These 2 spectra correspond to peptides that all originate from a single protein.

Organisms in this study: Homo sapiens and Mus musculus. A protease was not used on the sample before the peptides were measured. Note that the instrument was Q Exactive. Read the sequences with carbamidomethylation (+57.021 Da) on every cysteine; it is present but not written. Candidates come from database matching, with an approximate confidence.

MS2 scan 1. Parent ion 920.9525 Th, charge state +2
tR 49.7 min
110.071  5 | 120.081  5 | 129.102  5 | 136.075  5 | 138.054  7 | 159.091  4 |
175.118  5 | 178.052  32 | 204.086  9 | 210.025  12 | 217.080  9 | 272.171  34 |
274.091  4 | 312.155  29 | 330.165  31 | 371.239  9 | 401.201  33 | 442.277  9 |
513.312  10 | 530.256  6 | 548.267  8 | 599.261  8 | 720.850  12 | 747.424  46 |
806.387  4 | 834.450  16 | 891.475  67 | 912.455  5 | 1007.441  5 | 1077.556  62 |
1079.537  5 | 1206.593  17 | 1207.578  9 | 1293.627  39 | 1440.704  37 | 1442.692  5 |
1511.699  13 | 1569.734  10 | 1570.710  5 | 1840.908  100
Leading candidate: DTLAFSEWGSPHAAVPR
ID confidence: almost certain, 99%
Interpreted peaks:
110.07 imm(H)
120.08 imm(F)
159.09 imm(W)
175.12 y1+
217.08 b2+
272.17 y2+
312.16 b3-H2O+
330.17 b3+
371.24 y3+
401.20 b4+
442.28 y4+
513.31 y5+
530.26 b5-H2O+
548.27 b5+
720.85 y13++
747.42 y7+
834.45 y8+
891.48 y9+
1007.44 b9+
1077.56 y10+
1206.59 y11+
1293.63 y12+
1440.70 y13+
1569.73 b15+

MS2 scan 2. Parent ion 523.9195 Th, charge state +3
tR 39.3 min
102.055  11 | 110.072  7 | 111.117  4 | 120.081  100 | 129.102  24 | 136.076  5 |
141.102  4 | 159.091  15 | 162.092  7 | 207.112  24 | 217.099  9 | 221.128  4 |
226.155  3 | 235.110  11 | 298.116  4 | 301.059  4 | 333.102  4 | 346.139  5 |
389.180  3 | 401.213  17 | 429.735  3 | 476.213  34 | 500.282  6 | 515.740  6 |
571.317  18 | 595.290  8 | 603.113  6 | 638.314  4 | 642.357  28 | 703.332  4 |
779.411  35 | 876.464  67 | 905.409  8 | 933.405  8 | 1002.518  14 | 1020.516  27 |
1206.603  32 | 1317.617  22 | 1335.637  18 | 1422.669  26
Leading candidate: FSEWGSPHAAVPRE
ID confidence: almost certain, 99%
Interpreted peaks:
102.06 imm(E)
110.07 imm(H)
120.08 imm(F)
159.09 imm(W)
207.11 a2+
217.10 b2-H2O+
235.11 b2+
346.14 b3-H2O+
401.21 y3+
429.74 y8-H2O++
500.28 y4+
571.32 y5+
595.29 y11-NH3++
642.36 y6+
703.33 b13-NH3++
779.41 y7+
876.46 y8+
1002.52 y10-H2O+
1020.52 y10+
1206.60 y11+
1317.62 y12-H2O+
1335.64 y12+
1422.67 b13+

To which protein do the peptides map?
Pancreatic polypeptide prohormone (PPY, P01298, Homo sapiens).

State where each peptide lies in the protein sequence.
DTLAFSEWGSPHAAVPR (72-88), FSEWGSPHAAVPRE (76-89).

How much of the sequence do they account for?
18 of its 95 residues (19%).